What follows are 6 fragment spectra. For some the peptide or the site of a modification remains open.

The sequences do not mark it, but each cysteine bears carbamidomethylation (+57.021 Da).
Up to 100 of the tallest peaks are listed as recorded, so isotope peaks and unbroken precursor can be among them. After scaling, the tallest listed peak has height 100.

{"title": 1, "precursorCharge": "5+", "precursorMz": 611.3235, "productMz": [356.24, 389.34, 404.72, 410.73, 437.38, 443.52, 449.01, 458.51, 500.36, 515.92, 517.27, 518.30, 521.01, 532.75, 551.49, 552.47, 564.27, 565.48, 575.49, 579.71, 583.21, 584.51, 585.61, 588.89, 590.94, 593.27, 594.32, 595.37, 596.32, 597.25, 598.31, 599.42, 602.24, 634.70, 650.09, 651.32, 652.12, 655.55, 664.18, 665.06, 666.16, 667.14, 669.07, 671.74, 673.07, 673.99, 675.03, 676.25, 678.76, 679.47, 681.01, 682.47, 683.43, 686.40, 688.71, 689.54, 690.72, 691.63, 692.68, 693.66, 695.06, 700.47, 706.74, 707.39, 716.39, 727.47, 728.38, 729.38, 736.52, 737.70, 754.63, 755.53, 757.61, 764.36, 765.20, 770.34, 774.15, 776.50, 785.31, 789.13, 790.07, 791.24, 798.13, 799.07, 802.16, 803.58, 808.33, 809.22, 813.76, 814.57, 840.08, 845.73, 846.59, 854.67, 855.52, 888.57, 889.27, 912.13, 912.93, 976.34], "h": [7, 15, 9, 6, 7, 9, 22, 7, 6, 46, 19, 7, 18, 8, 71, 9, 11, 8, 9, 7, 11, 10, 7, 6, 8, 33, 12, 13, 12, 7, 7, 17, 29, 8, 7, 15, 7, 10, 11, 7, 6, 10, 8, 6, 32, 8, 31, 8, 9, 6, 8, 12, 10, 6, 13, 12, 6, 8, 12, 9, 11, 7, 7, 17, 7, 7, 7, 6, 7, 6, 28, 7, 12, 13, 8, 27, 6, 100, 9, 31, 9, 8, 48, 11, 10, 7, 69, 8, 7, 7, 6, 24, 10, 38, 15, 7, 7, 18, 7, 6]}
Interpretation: KLEELLGDVHIEMSLDQADRELQLTR with an M+1 precursor
Chance of being right: 0.99
Close rivals: none close
Matched intensity: 40% | Backbone bonds with an ion: 10 of 25 | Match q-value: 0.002
Annotation: y3 (389.34), y4 (517.27), y9(2+) (551.49), y11(2+) (673.07), y20(3+) (776.50), b13(2+) (754.63), b14(2+) (798.13), b15(2+) (854.67), b16(2+) (912.13), b18(3+) (675.03), b21(3+) (808.33), b5-H2O (595.37), b14-H2O(2+) (789.13), y13(3+) or y8(2+) (515.92), y4 isotope (518.30)

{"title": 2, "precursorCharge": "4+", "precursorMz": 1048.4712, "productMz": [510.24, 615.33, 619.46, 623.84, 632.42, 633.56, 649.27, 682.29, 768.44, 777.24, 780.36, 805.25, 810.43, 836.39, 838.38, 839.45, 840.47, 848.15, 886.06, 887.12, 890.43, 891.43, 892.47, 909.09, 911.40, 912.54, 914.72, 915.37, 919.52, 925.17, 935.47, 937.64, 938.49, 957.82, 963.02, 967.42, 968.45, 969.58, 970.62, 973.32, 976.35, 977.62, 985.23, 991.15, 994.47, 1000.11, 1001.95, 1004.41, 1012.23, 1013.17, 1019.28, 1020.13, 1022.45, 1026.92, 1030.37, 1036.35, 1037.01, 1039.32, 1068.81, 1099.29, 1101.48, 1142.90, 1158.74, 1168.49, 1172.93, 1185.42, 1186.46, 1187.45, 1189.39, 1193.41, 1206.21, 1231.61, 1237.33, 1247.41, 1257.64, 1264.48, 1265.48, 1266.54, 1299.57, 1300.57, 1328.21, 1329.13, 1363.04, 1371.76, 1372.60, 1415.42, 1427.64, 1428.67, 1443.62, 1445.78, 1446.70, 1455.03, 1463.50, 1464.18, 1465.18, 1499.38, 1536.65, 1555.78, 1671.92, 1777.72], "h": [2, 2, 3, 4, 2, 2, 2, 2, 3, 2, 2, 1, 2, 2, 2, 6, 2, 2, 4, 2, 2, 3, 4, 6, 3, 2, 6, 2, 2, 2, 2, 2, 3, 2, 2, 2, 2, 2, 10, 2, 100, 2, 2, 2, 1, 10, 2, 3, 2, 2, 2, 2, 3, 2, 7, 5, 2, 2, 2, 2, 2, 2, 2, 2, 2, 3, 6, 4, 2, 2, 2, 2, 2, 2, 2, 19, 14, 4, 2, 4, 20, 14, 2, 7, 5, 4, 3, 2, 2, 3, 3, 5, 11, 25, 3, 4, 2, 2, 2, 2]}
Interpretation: SSNQGAKEEDFAPSSPNENEFVSDSFQADDISQEDLKK with an M+1 precursor
Chance of being right: 0.85
Close rivals: none close
Matched intensity: 41% | Backbone bonds with an ion: 7 of 37 | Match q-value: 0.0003
Annotation: y5 (632.42), y13 (1536.65), y17(2+) (963.02), y23(2+) (1328.21), y25(2+) (1415.42), y26(2+) (1463.50), y26(3+) (976.35), y27(2+) (1499.38), y27(3+) (1000.11), b12 (1264.48), b12 isotope (1265.48)

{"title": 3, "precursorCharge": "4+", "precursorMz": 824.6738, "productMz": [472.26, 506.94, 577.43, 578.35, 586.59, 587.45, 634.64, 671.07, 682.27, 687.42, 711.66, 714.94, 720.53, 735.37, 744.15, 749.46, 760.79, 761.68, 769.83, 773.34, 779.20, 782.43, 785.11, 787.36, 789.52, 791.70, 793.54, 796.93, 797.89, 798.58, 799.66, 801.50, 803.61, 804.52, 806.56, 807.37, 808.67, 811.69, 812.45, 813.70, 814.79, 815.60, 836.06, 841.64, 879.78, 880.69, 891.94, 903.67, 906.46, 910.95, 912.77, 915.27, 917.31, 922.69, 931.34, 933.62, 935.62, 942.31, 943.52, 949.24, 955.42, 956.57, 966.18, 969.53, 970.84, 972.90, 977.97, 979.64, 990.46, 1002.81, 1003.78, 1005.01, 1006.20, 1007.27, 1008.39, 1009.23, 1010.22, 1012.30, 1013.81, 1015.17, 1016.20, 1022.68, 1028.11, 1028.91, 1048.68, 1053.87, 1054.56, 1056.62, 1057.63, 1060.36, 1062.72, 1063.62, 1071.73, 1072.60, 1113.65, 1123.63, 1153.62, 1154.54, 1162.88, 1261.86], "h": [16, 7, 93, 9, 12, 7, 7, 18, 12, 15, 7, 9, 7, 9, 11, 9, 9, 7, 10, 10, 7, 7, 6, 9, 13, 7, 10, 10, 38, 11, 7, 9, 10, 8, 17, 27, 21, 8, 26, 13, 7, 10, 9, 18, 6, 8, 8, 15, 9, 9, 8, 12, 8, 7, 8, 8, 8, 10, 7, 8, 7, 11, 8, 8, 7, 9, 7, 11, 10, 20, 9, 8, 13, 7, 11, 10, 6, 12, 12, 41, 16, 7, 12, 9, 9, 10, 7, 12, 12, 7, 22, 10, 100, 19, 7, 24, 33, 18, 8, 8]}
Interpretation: QRDDLLAGIDEFLDQVTVLPPGEWDPSIR with an M+1 precursor
Chance of being right: 0.90
Close rivals: none close
Matched intensity: 31% | Backbone bonds with an ion: 10 of 28 | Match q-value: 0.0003
Annotation: y4 (472.26), y6 (773.34), y9 (1056.62), y10 (1153.62), y10(2+) (577.43), b7 (812.45), b12(2+) (687.42), b13(2+) (744.15), b14(2+) (801.50), b16(2+) (915.27), b18(2+) (1015.17), b19(2+) (1071.73), b23(2+) (1261.86), y10 isotope (1154.54)

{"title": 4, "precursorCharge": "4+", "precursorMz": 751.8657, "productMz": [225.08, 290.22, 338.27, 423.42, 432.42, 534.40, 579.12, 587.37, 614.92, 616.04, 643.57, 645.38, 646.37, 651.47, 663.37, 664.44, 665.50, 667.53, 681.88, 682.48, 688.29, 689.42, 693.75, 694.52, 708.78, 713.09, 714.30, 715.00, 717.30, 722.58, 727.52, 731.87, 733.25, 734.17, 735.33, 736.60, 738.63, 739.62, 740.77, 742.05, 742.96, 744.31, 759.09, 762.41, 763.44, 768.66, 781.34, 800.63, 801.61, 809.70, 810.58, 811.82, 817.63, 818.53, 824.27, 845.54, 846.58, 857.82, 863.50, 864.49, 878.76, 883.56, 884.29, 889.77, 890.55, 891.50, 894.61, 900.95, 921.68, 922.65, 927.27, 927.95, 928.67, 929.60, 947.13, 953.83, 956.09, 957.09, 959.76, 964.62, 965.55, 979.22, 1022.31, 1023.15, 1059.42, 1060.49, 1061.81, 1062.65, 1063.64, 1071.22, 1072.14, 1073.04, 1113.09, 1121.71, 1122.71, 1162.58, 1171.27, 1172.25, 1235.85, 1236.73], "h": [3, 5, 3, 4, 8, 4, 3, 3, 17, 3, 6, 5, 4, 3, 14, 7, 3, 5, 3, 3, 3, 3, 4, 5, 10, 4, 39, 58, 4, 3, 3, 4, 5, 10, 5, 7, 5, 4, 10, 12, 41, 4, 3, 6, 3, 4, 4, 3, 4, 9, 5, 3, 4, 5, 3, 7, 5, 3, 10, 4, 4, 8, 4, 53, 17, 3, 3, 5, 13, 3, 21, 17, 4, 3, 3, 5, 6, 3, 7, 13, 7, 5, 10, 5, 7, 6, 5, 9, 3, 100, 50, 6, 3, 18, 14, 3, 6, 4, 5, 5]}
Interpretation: HSLPVEVTPSDSHQLMN[Deamidated]IQGQDRETGK
Chance of being right: 0.40
Close rivals: HSLPVEVTPSDSHQLMNIQ[Deamidated]GQDRETGK (0.30); HSLPVEVTPSDSHQLMNIQGQ[Deamidated]DRETGK (0.10); HSLPVEVTPSDSHQ[Deamidated]LMNIQGQDRETGK (0.10)
Localization is not certain.
Annotation (best match): y14(2+) (809.70), y19(2+) (1071.22), y19(3+) (715.00), y24(3+) (889.77), b2 (225.08), b3 (338.27), b5 (534.40), b6 (663.37), b7 (762.41), b8 (863.50), b8(2+) (432.42), b11 (1162.58), y19-H2O(2+) (1062.65), y25-H2O(3+) or y16(2+) (921.68), b6 isotope (664.44), b7 isotope (763.44), b8 isotope (864.49)

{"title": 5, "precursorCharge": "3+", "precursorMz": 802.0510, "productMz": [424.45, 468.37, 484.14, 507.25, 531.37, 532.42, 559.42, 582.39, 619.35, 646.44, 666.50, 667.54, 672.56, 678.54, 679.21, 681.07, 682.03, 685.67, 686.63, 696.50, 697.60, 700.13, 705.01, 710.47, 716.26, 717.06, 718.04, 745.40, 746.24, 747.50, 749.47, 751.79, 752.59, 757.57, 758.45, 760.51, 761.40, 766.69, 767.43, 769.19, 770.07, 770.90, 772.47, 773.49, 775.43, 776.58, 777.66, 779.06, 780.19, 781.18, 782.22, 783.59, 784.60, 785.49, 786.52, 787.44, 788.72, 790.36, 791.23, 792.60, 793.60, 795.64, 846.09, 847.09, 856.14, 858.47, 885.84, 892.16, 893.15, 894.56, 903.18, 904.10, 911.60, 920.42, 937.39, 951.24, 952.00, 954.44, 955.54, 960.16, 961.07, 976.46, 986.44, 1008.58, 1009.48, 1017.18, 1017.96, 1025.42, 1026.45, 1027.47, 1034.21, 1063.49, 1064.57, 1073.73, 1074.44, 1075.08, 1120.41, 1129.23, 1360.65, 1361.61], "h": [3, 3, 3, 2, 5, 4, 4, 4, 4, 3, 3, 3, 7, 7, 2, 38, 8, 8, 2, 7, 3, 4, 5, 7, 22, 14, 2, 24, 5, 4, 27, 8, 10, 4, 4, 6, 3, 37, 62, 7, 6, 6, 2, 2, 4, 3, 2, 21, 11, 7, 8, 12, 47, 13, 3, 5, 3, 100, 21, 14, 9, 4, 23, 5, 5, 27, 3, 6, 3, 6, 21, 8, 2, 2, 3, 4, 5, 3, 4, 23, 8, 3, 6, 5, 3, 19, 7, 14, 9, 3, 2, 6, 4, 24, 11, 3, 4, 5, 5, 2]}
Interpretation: QELNNNTSAAPSLSSENDVERK with an M+1 precursor
Chance of being right: 0.98
Close rivals: none close
Matched intensity: 24% | Backbone bonds with an ion: 12 of 21 | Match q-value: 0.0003
Annotation: y4 (531.37), y5 (646.44), y6 (760.51), y8 (976.46), y9 (1063.49), y12 (1360.65), y12(2+) (681.07), y14(2+) (751.79), y16(2+) (846.09), y17(2+) (903.18), y18(2+) (960.16), y19(2+) (1017.18), y20(2+) (1073.73), b10-H2O (1025.42), y13(2+) or y20(3+) (716.26), y6 isotope (761.40), b10-H2O isotope (1026.45), y9 isotope (1064.57), y12 isotope (1361.61)

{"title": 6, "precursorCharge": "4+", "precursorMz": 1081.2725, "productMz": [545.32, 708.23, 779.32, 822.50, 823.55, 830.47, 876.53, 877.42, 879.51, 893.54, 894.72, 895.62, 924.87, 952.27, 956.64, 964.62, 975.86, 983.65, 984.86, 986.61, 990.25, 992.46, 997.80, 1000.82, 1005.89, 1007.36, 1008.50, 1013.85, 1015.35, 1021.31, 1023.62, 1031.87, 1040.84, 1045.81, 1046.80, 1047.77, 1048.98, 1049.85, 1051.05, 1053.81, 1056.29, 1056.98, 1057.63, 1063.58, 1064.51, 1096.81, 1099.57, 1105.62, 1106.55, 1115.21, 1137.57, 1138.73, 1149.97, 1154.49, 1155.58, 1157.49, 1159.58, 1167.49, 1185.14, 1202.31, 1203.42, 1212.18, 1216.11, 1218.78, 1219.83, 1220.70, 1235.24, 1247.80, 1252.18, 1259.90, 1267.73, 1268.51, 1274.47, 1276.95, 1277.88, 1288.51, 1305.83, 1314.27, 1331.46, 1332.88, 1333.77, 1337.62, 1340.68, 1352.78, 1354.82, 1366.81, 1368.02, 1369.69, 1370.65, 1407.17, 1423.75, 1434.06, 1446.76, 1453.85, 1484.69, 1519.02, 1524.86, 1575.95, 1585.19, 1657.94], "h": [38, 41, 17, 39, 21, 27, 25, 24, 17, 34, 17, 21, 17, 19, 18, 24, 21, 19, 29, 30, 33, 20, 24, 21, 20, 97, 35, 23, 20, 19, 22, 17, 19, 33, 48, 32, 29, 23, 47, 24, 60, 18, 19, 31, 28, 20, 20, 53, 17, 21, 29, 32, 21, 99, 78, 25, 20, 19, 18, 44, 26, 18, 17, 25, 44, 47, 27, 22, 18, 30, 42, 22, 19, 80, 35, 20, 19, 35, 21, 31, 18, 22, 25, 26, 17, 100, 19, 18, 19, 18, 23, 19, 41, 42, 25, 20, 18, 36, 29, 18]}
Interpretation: TLMMFATVSGDPTEKETEQITQLWQTSLFNANYEIQR with an M+1 precursor
Chance of being right: 0.30
Close rivals: TLMMFATVSGDPTEKETEQITQLWQTSLFN[Deamidated]ANYEIQR (0.25); TLMMFATVSGDPTEKETEQITQ[Deamidated]LWQTSLFNANYEIQR (0.10); TLMMFATVSGDPTEKETEQITQLWQ[Deamidated]TSLFNANYEIQR (0.10)
Annotation (best match): y4 (545.32), y5 (708.23), y6 (822.50), y7 (893.54), y8 (1007.36), y10 (1267.73), y11 (1354.82), b8 (895.62), b13 (1352.78), b20(2+) (1105.62), b22(2+) (1219.83), b23(2+) (1276.95), b25(2+) (1434.06), b29(2+) (1657.94), y11-NH3 (1337.62), y9 or b11 (1154.49), b24(2+) or y35(3+) (1369.69), y6 isotope (823.55), y7 isotope (894.72), y8 isotope (1008.50)

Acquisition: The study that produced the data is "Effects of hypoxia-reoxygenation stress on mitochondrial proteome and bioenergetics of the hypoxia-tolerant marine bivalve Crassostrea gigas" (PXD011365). Organism(s): Magallana gigas. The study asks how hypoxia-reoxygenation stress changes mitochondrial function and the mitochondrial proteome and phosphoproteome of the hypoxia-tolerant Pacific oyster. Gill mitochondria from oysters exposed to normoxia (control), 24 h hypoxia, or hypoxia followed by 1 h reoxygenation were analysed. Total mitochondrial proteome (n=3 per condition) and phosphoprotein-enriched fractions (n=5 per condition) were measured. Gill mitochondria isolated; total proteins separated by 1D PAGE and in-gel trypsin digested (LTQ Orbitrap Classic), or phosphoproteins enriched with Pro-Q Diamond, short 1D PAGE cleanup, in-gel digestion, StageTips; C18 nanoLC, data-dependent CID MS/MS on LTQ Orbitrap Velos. Protease: trypsin. Fragment masses are of low resolution, good to about 0.5 m/z.